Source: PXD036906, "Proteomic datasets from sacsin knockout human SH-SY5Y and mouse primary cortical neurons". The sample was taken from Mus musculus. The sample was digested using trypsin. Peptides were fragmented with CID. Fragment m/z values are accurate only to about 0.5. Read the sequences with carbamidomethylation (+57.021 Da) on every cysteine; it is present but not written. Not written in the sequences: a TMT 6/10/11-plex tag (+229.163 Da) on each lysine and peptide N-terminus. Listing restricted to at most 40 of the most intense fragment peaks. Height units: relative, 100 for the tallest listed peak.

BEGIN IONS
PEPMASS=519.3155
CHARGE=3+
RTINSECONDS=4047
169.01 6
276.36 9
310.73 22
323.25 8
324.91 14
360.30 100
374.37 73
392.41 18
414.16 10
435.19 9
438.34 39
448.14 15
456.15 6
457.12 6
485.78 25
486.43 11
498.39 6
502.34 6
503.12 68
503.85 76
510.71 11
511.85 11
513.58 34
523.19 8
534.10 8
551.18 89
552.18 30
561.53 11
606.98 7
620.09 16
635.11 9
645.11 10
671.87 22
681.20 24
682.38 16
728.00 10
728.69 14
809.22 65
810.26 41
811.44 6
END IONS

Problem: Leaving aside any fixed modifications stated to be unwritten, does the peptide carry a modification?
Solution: Modifications to report: none.

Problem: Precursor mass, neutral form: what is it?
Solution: It is 1554.925 Da, since (m/z − 1.00728) × 3 gives that value.

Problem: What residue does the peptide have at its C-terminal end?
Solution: R (arginine).

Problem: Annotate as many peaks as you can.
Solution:
m/z 435.19: y3 +FLR
m/z 534.10: y4 +V
m/z 681.20: y5 +F
m/z 809.22: y6 +Q
m/z 503.12: y8(2+) +PV
m/z 414.16: b2 +LA
m/z 551.18: b3 +H
m/z 276.36: b3(2+)
m/z 324.91: b4(2+) +P
m/z 374.37: b5(2+) +V
m/z 438.34: b6(2+) +Q
m/z 561.53: b8(2+) +FV
m/z 635.11: b9(2+) +F
m/z 523.19: a3
m/z 513.58: precursor-H2O(3+)
m/z 552.18: b3 isotope
m/z 810.26: y6 isotope

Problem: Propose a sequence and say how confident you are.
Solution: LAHPVQFVFLR, probability 99%

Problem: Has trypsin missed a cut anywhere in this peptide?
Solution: Zero.

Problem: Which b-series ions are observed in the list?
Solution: b2, b3, b4, b5, b6, b8 and b9.